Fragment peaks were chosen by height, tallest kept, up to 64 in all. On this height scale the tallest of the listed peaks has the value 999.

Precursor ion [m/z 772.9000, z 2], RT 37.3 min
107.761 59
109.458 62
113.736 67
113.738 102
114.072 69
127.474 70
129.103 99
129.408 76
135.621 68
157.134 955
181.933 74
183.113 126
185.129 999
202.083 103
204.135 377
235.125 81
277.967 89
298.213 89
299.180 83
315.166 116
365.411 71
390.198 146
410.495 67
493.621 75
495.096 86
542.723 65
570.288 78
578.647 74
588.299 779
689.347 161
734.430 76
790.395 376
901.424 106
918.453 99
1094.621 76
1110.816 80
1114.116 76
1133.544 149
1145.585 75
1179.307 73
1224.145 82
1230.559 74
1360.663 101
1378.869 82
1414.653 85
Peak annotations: y(2) +GK (204.135), y(4) +GE (390.198), y(6) +PT (588.299), y(7) +T (689.347), y(8) +T (790.395), y(9) +Q (918.453), y(11) +SQ (1133.544), y(13) +LN (1360.663), b(2) +AI (185.129), b(3) +L (298.213), y(1)-H2O (129.103), y(3)-H2O (315.166), y(6)-H2O (570.288), y(9)-NH3 (901.424), y(12)-NH3 (1230.559), a(2) (157.134), internal NS (202.083)
Call: AILNSQQTTPTGEGK
Certainty: confident
Formula: C64H109N19O25

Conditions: Protease for the digest: trypsin. MS/MS acquired on Q Exactive.